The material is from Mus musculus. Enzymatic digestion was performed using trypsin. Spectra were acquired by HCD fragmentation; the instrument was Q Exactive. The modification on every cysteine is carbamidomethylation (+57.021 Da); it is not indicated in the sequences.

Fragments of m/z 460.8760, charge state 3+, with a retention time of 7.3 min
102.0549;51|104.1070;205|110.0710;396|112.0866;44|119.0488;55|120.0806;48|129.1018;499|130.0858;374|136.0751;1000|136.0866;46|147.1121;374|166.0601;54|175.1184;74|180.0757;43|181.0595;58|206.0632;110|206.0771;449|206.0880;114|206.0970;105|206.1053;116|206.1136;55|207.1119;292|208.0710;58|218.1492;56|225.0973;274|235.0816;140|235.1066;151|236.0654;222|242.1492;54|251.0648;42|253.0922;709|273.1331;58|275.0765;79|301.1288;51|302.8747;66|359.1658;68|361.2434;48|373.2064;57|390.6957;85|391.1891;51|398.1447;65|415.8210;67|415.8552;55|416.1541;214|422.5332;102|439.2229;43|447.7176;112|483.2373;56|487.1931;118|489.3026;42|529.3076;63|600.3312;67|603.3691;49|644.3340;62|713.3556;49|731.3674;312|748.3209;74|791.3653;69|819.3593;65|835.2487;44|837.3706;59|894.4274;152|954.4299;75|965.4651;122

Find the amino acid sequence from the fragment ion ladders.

The precursor appears at m/z 460.8760 with charge 3+; its neutral mass is 1379.606 Da.

y series, read from the C-terminus, starting from water plus a proton (19.018):
y1 147.1121: +128.0943 = K
y3 373.2064: +226.0943 = perhaps E + P (order unknown)
y4 529.3076: +156.1012 = R
y5 644.3340: +115.0264 = D
y6 731.3674: +87.0334 = S
y7 894.4274: +163.0600 = Y
y8 965.4651: +71.0377 = A
Remainder from the last y ion to MH+: 415.15 = unidentified residues

b ladder as read from the N-terminus, with a proton (1.007) as the base:
b2 253.0922: +252.0849 = perhaps D + H (order unknown)
b3 416.1541: +163.0619 = Y
b4 487.1931: +71.0390 = A

Putting the steps together: {252.0849}YAYSDR{226.0943}K. This is not a full sequence.

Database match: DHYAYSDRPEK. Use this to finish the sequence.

252.0849 = DH (calculated 252.086)
226.0943 = PE (calculated 226.095)
The peptide's calculated mass is 1379.611 Da.

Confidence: confident, 99%
Fragment ions: Imm-Y (136.0751); b2+ (253.0922); y1-H2O+ (129.1018); Imm-H (110.0710); y1-NH3+ (130.0858); y1+ (147.1121); y6+ (731.3674); int(YA-CO) (207.1119); a2+ (225.0973); b3+ (416.1541); y7+ (894.4274); int(YA) (235.1066); b2-H2O+ (235.0816); y8+ (965.4651); b4+ (487.1931); y7++ (447.7176); y10+++ (422.5332); int(SDR) (359.1658); b3-H2O+ (398.1447); y4+ (529.3076); y5+ (644.3340); int(HY-CO) (273.1331); y3+ (373.2064); y8++ (483.2373); Imm-E (102.0549); int(HY) (301.1288); y6-H2O+ (713.3556); Imm-R-NH3 (112.0866)